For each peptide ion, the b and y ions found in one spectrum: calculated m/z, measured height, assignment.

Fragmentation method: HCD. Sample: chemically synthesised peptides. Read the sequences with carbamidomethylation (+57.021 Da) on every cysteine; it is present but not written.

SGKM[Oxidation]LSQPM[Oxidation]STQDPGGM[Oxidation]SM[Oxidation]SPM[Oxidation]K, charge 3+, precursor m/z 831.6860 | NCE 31
(147.113,4%) (y1)
(273.156,10%) (b3)
(391.201,21%) (y3)
(478.233,7%) (y4)
(533.275,32%) (b5)
(535.719,100%) (y10^2)
(593.233,9%) (y11^2)
(620.307,13%) (b6)
(625.268,8%) (y5)
(712.300,20%) (y6)
(712.313,20%) (b13^2)
(748.366,72%) (b7)
(873.346,36%) (y16^2)
(916.357,10%) (y8)
(973.379,13%) (y9)
(992.454,11%) (b9)
(1070.432,77%) (y10)
(1079.486,7%) (b10)
(1185.458,11%) (y11)
(1308.592,7%) (b12)
(1423.619,16%) (b13)

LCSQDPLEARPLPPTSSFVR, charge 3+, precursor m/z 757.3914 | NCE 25
(274.122,36%) (b2)
(361.154,4%) (b3)
(445.740,6%) (y8^2)
(489.213,2%) (b4)
(585.782,3%) (b10^2)
(604.240,11%) (b5)
(628.859,3%) (y11^2)
(634.309,2%) (b11^2)
(664.378,8%) (y12^2)
(690.851,4%) (b12^2)
(728.899,4%) (y13^2)
(793.420,3%) (y7)
(833.967,60%) (y15^2)
(890.473,6%) (y8)
(891.481,25%) (y16^2)
(925.459,1%) (b17^2)
(955.510,13%) (y17^2)
(999.026,100%) (y18^2)
(1079.042,10%) (y19^2)
(1100.610,2%) (y10)

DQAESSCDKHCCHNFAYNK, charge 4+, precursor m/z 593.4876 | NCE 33
(147.113,22%) (y1)
(244.093,62%) (b2)
(261.156,18%) (y2)
(315.130,11%) (b3)
(378.687,4%) (y6^2)
(447.217,6%) (y7^2)
(495.256,11%) (y4)
(527.232,4%) (y8^2)
(585.238,22%) (y13^3)
(607.247,7%) (y9^2)
(614.249,9%) (y14^3)
(642.325,10%) (y5)
(643.259,53%) (y15^3)
(675.777,11%) (y10^2)
(686.273,33%) (y16^3)
(709.953,100%) (y17^3)
(739.824,8%) (y11^2)
(756.367,8%) (y6)
(877.353,11%) (y13^2)
(920.869,10%) (y14^2)
(964.385,29%) (y15^2)

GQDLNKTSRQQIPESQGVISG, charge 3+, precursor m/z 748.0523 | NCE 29
(163.071,43%) (y2)
(186.087,8%) (b2)
(276.155,17%) (y3)
(301.114,12%) (b3)
(414.198,4%) (b4)
(432.245,1%) (y5)
(528.241,3%) (b5)
(628.821,16%) (b11^2)
(647.336,2%) (y7)
(656.336,3%) (b6)
(685.363,56%) (b12^2)
(733.889,6%) (b13^2)
(757.384,2%) (b7)
(798.410,23%) (b14^2)
(841.926,15%) (b15^2)
(873.431,5%) (y9)
(905.956,13%) (b16^2)
(934.466,100%) (b17^2)
(984.001,75%) (b18^2)
(1000.517,5%) (b9)
(1040.543,10%) (b19^2)
(1256.634,4%) (b11)
(1369.718,23%) (b12)

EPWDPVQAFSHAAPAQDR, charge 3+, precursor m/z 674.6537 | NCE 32
(175.119,14%) (y1)
(227.103,3%) (b2)
(245.124,1%) (y4^2)
(290.146,2%) (y2)
(293.651,3%) (y5^2)
(418.204,2%) (y3)
(433.217,9%) (y8^2)
(476.733,6%) (y9^2)
(489.242,2%) (y4)
(550.268,6%) (y10^2)
(585.786,13%) (y11^2)
(586.294,65%) (y5)
(649.815,22%) (y12^2)
(657.331,36%) (y6)
(699.350,15%) (y13^2)
(728.369,33%) (y7)
(747.876,100%) (y14^2)
(805.390,25%) (y15^2)
(865.427,18%) (y8)
(898.429,9%) (y16^2)
(952.460,21%) (y9)
(1099.528,13%) (y10)
(1170.565,10%) (y11)
(1298.624,5%) (y12)

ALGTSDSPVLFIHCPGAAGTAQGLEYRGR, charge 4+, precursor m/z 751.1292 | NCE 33
(130.085,1%) (y3^3)
(175.119,4%) (y1)
(185.128,46%) (b2)
(232.140,3%) (y2)
(242.150,15%) (b3)
(276.156,7%) (y4^2)
(284.156,7%) (y7^3)
(343.198,6%) (b4)
(425.730,2%) (y7^2)
(489.759,1%) (y8^2)
(501.927,3%) (y15^3)
(525.278,2%) (y9^2)
(551.305,5%) (y4)
(555.271,3%) (y16^3)
(575.802,1%) (y10^2)
(600.957,13%) (y17^3)
(604.313,6%) (y11^2)
(638.651,3%) (y18^3)
(639.831,7%) (y12^2)
(675.350,4%) (y13^2)
(680.347,1%) (y5)
(687.674,10%) (y19^3)
(703.860,6%) (y14^2)
(725.369,20%) (y20^3)
(752.387,100%) (y15^2)
(758.392,5%) (y21^3)
(790.743,43%) (y22^3)
(819.753,23%) (y23^3)
(832.402,50%) (y16^2)
(850.453,3%) (y7)
(858.096,7%) (y24^3)
(887.106,16%) (y25^3)
(900.932,73%) (y17^2)
(920.789,5%) (y26^3)
(939.796,15%) (y27^3)
(957.474,32%) (y18^2)
(978.512,2%) (y8)
(1031.008,42%) (y19^2)
(1087.550,20%) (y20^2)
(1088.562,14%) (b11)
(1137.084,6%) (y21^2)
(1185.610,20%) (y22^2)
(1229.126,4%) (y23^2)
(1286.640,3%) (y24^2)
(1330.156,3%) (y25^2)
(1503.766,2%) (y15)

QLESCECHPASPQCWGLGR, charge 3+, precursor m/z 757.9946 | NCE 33
(175.119,13%) (y1)
(232.140,10%) (y2)
(242.150,18%) (b2)
(345.224,2%) (y3)
(371.193,10%) (b3)
(374.682,2%) (y6^2)
(402.246,35%) (y4)
(487.237,42%) (y8^2)
(588.325,28%) (y5)
(614.798,20%) (y11^2)
(683.328,10%) (y12^2)
(748.356,50%) (y6)
(763.343,10%) (y13^2)
(827.864,11%) (y14^2)
(876.414,17%) (y7)
(907.880,22%) (y15^2)
(951.396,56%) (y16^2)
(973.467,84%) (y8)
(1015.917,32%) (y17^2)
(1060.499,40%) (y9)
(1072.459,11%) (y18^2)
(1131.536,19%) (y10)
(1228.589,100%) (y11)

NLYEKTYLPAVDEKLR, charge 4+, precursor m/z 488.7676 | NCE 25
(175.119,3%) (y1)
(228.134,12%) (b2)
(273.174,9%) (y4^2)
(288.203,2%) (y2)
(309.847,16%) (y8^3)
(330.687,1%) (y5^2)
(347.541,2%) (y9^3)
(380.222,2%) (y6^2)
(391.198,2%) (b3)
(415.740,3%) (y7^2)
(416.298,1%) (y3)
(456.727,1%) (b7^2)
(464.267,95%) (y8^2)
(478.277,5%) (y12^3)
(513.269,1%) (b8^2)
(520.809,9%) (y9^2)
(521.291,8%) (y13^3)
(545.341,2%) (y4)
(575.645,100%) (y14^3)
(602.340,4%) (y10^2)
(613.340,10%) (y15^3)
(646.848,1%) (b11^2)
(652.864,4%) (y11^2)
(660.367,5%) (y5)
(716.912,4%) (y12^2)
(749.383,1%) (b6)
(759.436,4%) (y6)
(781.433,1%) (y13^2)
(830.473,2%) (y7)
(912.446,4%) (b7)
(927.526,3%) (y8)
(1025.530,1%) (b8)